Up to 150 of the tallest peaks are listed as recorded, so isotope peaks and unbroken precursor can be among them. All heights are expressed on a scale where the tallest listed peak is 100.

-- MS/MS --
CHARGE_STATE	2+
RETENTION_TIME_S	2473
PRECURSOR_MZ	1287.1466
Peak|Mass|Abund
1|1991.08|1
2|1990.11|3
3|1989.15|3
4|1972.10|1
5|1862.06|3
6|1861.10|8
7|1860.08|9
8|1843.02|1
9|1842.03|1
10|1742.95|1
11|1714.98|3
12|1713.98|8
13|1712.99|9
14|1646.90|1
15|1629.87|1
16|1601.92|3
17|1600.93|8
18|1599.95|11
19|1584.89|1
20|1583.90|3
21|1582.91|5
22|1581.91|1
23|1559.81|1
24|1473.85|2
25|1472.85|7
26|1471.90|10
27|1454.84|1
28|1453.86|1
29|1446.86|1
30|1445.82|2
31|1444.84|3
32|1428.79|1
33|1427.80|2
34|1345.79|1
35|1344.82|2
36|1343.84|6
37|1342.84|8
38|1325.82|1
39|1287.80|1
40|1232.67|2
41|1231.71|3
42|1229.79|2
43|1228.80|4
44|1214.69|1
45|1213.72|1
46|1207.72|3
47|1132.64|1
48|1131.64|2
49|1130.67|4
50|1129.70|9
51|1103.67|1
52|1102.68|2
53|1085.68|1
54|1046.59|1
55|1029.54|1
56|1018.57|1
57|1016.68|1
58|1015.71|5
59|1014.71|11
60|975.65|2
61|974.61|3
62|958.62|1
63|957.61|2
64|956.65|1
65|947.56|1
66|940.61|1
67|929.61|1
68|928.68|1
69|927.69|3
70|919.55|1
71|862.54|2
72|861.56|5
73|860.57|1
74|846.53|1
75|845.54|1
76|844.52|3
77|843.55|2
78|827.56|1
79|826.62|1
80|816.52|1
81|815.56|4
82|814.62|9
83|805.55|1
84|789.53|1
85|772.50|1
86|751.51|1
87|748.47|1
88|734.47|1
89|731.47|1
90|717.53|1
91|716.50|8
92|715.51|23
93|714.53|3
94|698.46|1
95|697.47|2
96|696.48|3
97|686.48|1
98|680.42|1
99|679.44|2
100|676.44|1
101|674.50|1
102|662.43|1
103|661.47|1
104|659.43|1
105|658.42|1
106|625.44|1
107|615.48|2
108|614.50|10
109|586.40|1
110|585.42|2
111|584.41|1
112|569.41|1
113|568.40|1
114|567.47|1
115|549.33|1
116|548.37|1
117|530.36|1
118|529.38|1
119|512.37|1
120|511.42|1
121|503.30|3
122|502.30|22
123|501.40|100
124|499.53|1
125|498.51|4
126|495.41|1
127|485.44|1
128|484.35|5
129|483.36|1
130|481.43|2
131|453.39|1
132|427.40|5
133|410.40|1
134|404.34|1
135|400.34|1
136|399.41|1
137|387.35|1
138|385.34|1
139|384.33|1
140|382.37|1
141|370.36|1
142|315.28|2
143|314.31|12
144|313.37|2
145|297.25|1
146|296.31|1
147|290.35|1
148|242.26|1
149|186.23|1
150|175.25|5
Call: NAQIASEFLQENVDSLVTIPNDR - 99%
Modified residues: none | Monoisotopic mass: 2572.2769 Da | Explained intensity: 77% | Cleavages seen: 18 of 22 | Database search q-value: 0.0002 | Precursor neutral mass: 2572.279 Da | Order not shown by the fragments: N1-Q3, P20-D22
Ion assignments: {"501.40": "y4", "715.51": "y6", "502.30": "y4 M+1", "314.31": "b3", "1599.95": "y14", "1014.71": "y9", "1471.90": "y13", "614.50": "y5", "1860.08": "y16", "814.62": "y7", "1129.70": "y10", "1712.99": "y15", "1342.84": "y12", "1600.93": "y14 M+1", "1861.10": "y16 M+1", "716.50": "y6 M+1", "1713.98": "y15 M+1", "1472.85": "y13 M+1", "1343.84": "y12 M+1", "861.56": "b8", "427.40": "b4", "484.35": "y4-NH3", "1582.91": "y14-NH3", "175.25": "y1", "1015.71": "y9 M+1", "498.51": "b5", "1228.80": "y11", "815.56": "y7 M+1", "1583.90": "y14-NH3 M+1", "844.52": "b8-NH3", "1990.11": "y17 M+1", "1444.84": "b13", "1989.15": "y17", "974.61": "b9", "714.53": "b7", "696.48": "b7-H2O", "927.69": "y8", "1231.71": "b11", "615.48": "y5 M+1", "1445.82": "b13 M+1", "957.61": "b9-NH3", "1229.79": "y11 M+1", "481.43": "b5-NH3", "843.55": "b8-H2O", "862.54": "b8 M+1", "975.65": "b9 M+1", "1232.67": "b11 M+1", "928.68": "y8 M+1", "485.44": "y4-NH3 M+1", "845.54": "b8-NH3 M+1", "499.53": "b5 M+1", "958.62": "b9-NH3 M+1"}

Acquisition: Sample conditions: organism: enrichment culture (Acetobacterium wieringae and Comamonas sp.); material: cells; medium: H2/bicarbonate minimal medium; treatment: isoprene; time: 10 days. Cleavage enzyme: trypsin. Acquired on Orbitrap Fusion Lumos with HCD. The fragment scans are low resolution (about ±0.5 m/z).